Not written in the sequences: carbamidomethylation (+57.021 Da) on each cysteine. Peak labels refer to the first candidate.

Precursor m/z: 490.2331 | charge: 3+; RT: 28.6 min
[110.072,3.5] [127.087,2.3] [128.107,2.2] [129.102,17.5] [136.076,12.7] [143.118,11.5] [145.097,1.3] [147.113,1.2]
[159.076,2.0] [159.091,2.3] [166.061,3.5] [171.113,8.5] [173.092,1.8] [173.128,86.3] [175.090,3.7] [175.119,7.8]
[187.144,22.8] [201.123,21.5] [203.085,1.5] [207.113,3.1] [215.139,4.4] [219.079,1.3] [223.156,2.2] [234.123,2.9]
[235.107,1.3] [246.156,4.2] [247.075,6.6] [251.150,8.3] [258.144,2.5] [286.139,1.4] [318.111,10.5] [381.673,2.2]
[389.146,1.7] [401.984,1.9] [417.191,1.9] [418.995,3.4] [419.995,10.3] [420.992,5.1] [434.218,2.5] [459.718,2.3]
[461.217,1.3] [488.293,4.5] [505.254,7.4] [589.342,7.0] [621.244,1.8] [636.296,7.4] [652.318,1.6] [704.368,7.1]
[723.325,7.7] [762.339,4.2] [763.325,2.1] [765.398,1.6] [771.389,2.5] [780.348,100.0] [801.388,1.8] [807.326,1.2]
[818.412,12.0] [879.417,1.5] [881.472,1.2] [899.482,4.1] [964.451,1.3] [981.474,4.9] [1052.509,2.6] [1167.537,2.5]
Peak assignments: 175.119: y1; 246.156: y2; 488.293: y3; 589.342: y4; 704.368: y5; 818.412: y6; 981.474: y7; 1052.509: y8; 1167.537: y9; 171.113: b2; 801.388: y6-NH3; 964.451: y7-NH3; 143.118: a2; 136.076: immonium Y
Potential peptides:
1. VAMDAYNDTK(gg)AR [0.99]
Molecular formula: C60H97N19O22S
Share of listed intensity explained: 18%
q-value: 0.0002
From protein: C-3 dehydrogenase (A0A0F7SF06)
Location: 140-151
Order not fixed by the main ion series: V1-A2

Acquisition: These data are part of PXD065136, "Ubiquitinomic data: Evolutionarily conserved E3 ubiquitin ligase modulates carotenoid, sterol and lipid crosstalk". Species of origin: Phaffia rhodozyma. The sample: strain: CBS 6938; genotype: wild type; material: cells; time: 12 h culture; extract: K-ε-GG ubiquitin remnant peptide enrichment. Proteolysis: trypsin. Recorded with HCD fragmentation (instrument: Q Exactive HF-X).